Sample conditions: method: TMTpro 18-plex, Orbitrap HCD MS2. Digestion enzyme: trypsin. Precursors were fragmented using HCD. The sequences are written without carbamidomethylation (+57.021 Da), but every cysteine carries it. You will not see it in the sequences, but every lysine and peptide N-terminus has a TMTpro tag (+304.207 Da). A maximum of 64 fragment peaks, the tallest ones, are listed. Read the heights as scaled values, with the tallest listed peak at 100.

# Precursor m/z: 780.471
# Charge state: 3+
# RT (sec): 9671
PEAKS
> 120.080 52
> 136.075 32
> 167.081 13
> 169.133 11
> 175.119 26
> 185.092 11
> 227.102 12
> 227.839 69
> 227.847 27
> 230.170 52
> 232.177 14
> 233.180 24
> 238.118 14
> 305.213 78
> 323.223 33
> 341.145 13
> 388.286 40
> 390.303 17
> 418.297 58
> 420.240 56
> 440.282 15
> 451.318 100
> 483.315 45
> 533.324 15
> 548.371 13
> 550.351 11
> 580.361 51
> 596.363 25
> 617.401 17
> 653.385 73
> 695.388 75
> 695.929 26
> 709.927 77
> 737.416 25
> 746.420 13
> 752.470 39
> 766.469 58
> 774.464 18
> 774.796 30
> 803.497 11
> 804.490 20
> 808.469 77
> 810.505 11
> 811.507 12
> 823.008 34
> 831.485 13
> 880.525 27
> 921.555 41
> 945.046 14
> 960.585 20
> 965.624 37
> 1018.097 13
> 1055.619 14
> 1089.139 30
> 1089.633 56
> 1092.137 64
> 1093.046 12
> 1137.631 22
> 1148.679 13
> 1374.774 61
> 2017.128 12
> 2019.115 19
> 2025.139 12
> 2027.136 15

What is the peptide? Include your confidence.
DLKPENLLLDEK (99%)

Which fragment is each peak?
PE internal = 227.102; cleaved tag = 305.213; PEN internal = 341.145; b1 = 420.240; y1 = 451.318; b3(2+) = 483.315; b2 = 533.324; y2 = 580.361; b5(2+) = 596.363; b6(2+) = 653.385; y3 = 695.388; b7(2+) = 709.927; b8(2+) = 766.469; parent-18(3+) = 774.464; parent-17(3+) = 774.796; y4 = 808.469; b9(2+) = 823.008; b10(2+) = 880.525; y5 = 921.555; b11(2+) = 945.046; y11(2+) = 960.585; b3 = 965.624; y7 = 1148.679; y9 = 1374.774

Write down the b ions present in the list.
b1, b2, b3, b5, b6, b7, b8, b9, b10 and b11.

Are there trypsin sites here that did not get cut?
No, none.

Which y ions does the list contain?
y1, y2, y3, y4, y5, y7, y9 and y11.

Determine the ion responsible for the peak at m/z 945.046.
m/z: 945.046 | Ion: b11(2+) | Description: the first 11 residues (DLKPENLLLDE), charge 2+